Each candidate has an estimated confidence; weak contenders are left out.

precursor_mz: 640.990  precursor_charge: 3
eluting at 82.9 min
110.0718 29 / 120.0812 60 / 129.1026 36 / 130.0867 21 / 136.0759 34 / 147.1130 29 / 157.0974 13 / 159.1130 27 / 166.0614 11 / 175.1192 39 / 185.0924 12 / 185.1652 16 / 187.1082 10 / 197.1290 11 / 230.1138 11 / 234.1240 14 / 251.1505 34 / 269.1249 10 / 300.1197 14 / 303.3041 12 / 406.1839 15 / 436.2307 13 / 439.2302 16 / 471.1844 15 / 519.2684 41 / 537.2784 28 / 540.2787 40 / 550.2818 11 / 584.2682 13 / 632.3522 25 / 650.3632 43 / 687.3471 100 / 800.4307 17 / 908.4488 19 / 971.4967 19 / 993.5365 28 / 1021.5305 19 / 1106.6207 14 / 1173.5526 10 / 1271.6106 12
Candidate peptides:
1) IHGQTIPSDGDIFTYTR (prob. 80%)
2) IHGQTIPSDGNIFTYTR as its M+1 isotope (prob. 20%)
More than one sequence is compatible with the scan.
Measured neutral mass: 1919.948 Da
What each peak is, assuming the first:
110.0718,imm. H
120.0812,imm. F
136.0759,imm. Y
157.0974,internal PS-28
175.1192,y1
185.0924,internal PS
230.1138,internal QT
251.1505,b2
300.1197,internal PSD
436.2307,b4
439.2302,y3
519.2684,b5-18
537.2784,b5
540.2787,y4
632.3522,b6-18
650.3632,b6
687.3471,y5
800.4307,y6

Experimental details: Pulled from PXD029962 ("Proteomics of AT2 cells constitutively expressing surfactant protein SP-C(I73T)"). The sample was prepared from Mus musculus. The sample: strain: C57BL/6J; material: isolated lung alveolar type 2 cells; genotype: Sftpc I73T knock-in (I73T/CreERT). The proteins were cleaved with trypsin. The mass spectrometer used was Q Exactive HF, with HCD as the fragmentation method.